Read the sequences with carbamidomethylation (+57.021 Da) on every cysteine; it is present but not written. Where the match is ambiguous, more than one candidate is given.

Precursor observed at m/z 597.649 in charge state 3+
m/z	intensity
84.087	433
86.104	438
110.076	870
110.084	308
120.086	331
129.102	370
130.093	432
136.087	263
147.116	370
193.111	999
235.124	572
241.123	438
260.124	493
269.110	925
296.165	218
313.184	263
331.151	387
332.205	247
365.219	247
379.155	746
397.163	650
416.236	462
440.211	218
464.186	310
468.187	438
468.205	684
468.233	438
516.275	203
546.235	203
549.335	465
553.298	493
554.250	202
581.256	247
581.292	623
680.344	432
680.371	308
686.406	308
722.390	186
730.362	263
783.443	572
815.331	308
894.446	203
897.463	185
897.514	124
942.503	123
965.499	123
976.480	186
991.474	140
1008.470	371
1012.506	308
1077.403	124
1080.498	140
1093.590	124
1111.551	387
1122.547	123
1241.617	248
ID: HMQALVVDNPHLAFAK
Match confidence: 0.99
Elemental formula: C81H127N23O21S
Calculated monoisotopic mass: 1789.9298 Da
Intensity explained: 46%
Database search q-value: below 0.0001
Protein: UDP-3-O-acylglucosamine N-acyltransferase (lpxD, A0A7G1HLR7)
Residues: 69-84
Species: Helicobacter pylori
Stretches of unproven order: H1-M2, L12-A13, F14-A15
Peaks accounted for: 269.110 = b2, 379.155 = b3-H2O, 468.205 = b4, 397.163 = b3, 581.292 = b5, 783.443 = y7, 553.298 = b10²⁺, 549.335 = y5, 680.344 = b6, 1111.551 = y10, 1008.470 = b9, 129.102 = y1-H2O, 147.116 = y1, 464.186 = DNPH internal, 686.406 = y6, 1012.506 = y9, 313.184 = QAL internal, 365.219 = y3, 440.211 = a4, 894.446 = b8, 991.474 = b9-NH3, 897.514 = y8, 1093.590 = y10-H2O

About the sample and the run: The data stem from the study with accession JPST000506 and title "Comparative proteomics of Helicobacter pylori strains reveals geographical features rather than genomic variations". Conditions of this sample: organism: Helicobacter pylori. Proteins were subjected to digestion with trypsin.